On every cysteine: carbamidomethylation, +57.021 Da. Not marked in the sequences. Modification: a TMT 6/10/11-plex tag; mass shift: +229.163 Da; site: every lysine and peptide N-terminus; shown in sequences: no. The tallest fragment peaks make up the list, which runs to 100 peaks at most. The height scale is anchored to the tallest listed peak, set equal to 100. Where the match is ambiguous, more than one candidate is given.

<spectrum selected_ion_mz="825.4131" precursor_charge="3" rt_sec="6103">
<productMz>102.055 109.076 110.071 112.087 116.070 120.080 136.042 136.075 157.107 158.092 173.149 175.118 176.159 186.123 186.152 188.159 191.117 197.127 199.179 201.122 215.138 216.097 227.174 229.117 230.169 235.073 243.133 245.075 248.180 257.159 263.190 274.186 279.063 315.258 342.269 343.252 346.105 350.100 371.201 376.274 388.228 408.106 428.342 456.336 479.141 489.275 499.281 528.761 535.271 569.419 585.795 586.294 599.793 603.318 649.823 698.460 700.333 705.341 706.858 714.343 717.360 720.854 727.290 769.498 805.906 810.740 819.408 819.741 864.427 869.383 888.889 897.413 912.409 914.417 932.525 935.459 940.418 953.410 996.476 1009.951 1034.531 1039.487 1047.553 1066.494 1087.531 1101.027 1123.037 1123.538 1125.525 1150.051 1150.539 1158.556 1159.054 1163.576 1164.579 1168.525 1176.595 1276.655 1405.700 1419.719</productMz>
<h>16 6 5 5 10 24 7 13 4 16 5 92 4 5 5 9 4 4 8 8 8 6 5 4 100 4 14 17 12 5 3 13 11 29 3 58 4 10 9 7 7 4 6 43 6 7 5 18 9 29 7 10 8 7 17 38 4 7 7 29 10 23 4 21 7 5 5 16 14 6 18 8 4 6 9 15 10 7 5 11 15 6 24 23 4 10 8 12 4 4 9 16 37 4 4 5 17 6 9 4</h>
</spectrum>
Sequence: LLLEAM[+15.9949]DELEVAFNNTNVR with a potassium ion in place of a proton (+37.956 Da) (unlocalised)
Estimated probability: 90%
Protein match: Acetyl-CoA carboxylase 1 (Acaca, Q5SWU9)
Position in protein: 1448-1466
Neutral mass: 2473.217 Da
Ion assignments: 175.118 -> y(1) +R | 274.186 -> y(2) +V | 388.228 -> y(3) +N | 489.275 -> y(4) +T | 603.318 -> y(5) +N | 717.360 -> y(6) +N | 864.427 -> y(7) +F | 935.459 -> y(8) +A | 1034.531 -> y(9) +V | 1163.576 -> y(10) +E | 1276.655 -> y(11) +L | 1405.700 -> y(12) +E | 953.410 -> y(16)^2+ | 1009.951 -> y(17)^2+ +L | 1066.494 -> y(18)^2+ +L | 343.252 -> b(1) +L | 456.336 -> b(2) +L | 569.419 -> b(3) +L | 698.460 -> b(4) +E | 769.498 -> b(5) +A | 157.107 -> y(1)-H2O | 158.092 -> y(1)-NH3 | 257.159 -> y(2)-NH3 | 371.201 -> y(3)-NH3 | 586.294 -> y(5)-NH3 | 700.333 -> y(6)-NH3 | 315.258 -> a(1) | 428.342 -> a(2) | 819.408 -> precursor-H2O^3+ | 199.179 -> LL-CO internal | 201.122 -> EV-CO internal | 215.138 -> LE-CO internal | 216.097 -> NT internal | 227.174 -> LL internal | 229.117 -> EV internal | 243.133 -> LE internal | 102.055 -> Imm-E | 112.087 -> Imm-R-NH3 | 120.080 -> Imm-F | 230.169 -> intact tag | 1164.579 -> y(10) isotope

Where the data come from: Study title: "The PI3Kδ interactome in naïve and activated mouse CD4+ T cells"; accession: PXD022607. The sample under study is from Mus musculus. The sample: material: CD4+ T cell blasts; extract: streptavidin affinity purification; mixed: p110δ-AviTag vs control pull-down, unstimulated vs TCR-stimulated. The sample was digested using trypsin. Which instrument and fragmentation? Q Exactive Plus and HCD.